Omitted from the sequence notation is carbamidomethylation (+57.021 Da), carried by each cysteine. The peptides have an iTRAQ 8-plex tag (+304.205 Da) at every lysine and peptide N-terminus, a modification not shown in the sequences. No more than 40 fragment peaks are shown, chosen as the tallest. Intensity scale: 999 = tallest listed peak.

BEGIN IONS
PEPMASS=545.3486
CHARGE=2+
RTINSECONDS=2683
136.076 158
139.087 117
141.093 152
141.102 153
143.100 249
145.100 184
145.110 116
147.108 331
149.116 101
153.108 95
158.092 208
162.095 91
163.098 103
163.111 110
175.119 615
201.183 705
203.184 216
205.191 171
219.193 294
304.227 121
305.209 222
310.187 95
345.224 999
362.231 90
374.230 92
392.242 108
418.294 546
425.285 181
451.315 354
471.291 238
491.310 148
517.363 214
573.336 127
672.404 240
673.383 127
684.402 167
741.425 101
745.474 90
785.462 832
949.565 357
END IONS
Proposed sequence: LVIDGLR (85%)
Precursor error: -3.1 ppm
Explained intensity: 32%
Bonds covered: 4 of 6
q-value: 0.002
Observed mass: 1088.683 Da
Order not fixed by the main ion series: I3-D4, G5-L6
Ion assignments: 158.092: y1-NH3, 175.119: y1, 345.224: y3, 418.294: b1, 517.363: b2, 573.336: y5, 672.404: y6, 745.474: b4

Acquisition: Organism of origin: Homo sapiens. Conditions of this sample: material: uterosacral ligament connective tissue. Protein cleavage by trypsin. Recorded on Q Exactive.